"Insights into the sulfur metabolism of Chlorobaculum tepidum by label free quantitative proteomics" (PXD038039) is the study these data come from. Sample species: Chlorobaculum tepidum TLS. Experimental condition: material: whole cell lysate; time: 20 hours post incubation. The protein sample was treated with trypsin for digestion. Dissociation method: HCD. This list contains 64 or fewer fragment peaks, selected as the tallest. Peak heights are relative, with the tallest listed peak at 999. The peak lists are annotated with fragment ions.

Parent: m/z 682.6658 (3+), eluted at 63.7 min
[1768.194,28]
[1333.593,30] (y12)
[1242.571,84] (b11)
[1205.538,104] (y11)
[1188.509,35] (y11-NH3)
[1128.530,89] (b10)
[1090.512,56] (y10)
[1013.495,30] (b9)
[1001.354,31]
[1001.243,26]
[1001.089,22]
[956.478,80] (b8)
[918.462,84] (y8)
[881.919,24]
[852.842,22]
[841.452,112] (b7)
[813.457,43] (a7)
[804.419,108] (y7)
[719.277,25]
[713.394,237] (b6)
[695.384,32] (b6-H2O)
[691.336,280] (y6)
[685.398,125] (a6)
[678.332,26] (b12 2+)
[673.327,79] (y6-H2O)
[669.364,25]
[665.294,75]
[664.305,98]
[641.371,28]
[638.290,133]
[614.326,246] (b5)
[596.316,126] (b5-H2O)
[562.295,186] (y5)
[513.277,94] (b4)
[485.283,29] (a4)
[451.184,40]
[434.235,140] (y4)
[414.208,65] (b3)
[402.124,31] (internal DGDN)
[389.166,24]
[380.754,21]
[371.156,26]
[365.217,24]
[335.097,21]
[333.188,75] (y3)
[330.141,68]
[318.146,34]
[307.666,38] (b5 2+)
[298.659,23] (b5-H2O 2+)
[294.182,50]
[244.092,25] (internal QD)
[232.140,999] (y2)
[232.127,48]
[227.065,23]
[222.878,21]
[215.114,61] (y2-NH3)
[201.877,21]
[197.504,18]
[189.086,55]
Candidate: RQEVTVQDGDNLEQTTGR, probability 0.99
Mass error: -0.9 ppm | Matched intensity: 79% | Cleavages seen: 14 of 17 | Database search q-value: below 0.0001 | Source protein: Type III restriction system endonuclease (res, Q8KDY3) | Organism: Chlorobaculum tepidum | Stretches of unproven order: R1-E3, G17-R18